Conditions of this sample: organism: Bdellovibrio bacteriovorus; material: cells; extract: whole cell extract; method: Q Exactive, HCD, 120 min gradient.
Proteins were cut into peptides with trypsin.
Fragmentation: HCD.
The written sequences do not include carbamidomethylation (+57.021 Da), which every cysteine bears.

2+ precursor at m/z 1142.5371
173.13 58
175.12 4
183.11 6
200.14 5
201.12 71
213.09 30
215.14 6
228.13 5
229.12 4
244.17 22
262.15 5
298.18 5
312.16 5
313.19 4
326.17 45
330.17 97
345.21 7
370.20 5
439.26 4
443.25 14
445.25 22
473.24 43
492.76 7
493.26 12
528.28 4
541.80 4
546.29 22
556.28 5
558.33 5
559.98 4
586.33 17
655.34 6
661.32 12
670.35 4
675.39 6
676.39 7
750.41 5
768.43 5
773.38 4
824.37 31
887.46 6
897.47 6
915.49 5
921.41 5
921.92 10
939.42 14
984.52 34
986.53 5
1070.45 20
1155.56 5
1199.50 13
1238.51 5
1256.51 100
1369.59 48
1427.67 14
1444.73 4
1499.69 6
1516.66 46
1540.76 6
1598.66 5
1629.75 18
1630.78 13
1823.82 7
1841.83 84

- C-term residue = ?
  K (lysine).

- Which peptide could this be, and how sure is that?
  TVELPDLFIGEMDYDSNTPK (confidence 99%)

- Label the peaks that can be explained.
  1256.51 y11, 330.17 b3, 1841.83 y16, 201.12 b2, 173.13 a2, 1369.59 y12, 1516.66 y13, 326.17 internal LPD, 473.24 internal PDLF, 824.37 y7, 213.09 internal PD, 244.17 y2, 546.29 y5, 1070.45 y9, 1629.75 y14, 586.33 internal PDLFI, 443.25 b4, 939.42 y8, 1199.50 y10, 661.32 y6, 345.21 y3, 1823.82 y16-H2O, 897.47 b8-H2O, 183.11 b2-H2O, 312.16 b3-H2O, 750.41 b7-H2O, 1238.51 y11-H2O, 768.43 b7, 915.49 b8, 921.41 y16++, 439.26 internal VELP, 229.12 internal VE, 528.28 y5-H2O

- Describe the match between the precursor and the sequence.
  The error is -0.9 ppm, given a calculated m/z of 1142.5381.

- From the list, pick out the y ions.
  y2, y3, y5, y6, y7, y8, y9, y10, y11, y12, y13, y14 and y16.

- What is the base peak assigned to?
  You are looking at y11 at m/z 1256.51, which corresponds to the last 11 residues (GEMDYDSNTPK), charge 1+.

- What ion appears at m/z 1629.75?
  Assignment for m/z 1629.75: y14, i.e. the last 14 residues (LFIGEMDYDSNTPK), charge 1+.